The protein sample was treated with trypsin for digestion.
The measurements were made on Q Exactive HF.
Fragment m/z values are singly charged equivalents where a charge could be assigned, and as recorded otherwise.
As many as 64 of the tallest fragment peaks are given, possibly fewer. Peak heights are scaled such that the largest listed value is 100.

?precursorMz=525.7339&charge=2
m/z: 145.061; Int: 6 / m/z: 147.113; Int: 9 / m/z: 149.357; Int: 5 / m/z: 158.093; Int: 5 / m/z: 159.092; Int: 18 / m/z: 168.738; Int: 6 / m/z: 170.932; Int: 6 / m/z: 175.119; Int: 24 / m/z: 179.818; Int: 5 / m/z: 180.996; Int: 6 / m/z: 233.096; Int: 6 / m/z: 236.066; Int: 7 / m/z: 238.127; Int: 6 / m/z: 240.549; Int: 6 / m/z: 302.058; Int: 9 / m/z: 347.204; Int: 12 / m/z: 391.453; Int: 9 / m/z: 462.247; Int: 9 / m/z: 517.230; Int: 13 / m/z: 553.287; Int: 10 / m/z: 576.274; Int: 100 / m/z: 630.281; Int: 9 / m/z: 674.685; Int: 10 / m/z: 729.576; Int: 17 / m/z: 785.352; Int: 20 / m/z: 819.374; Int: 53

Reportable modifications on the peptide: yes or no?
Negative.

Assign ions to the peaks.
  145.061 b2
  158.093 y1-NH3
  159.092 imm(W)
  175.119 y1
  347.204 y3
  576.274 y5
  819.374 y7

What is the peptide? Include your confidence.
1. SGSGWNDATR, 99%

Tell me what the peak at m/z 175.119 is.
m/z 175.119 is assigned as y1, that is, the last residue (R), charge 1+.

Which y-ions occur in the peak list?
y1, y3, y5 and y7.

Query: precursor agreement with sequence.
Theory gives m/z 525.7336; the error is then +0.6 ppm.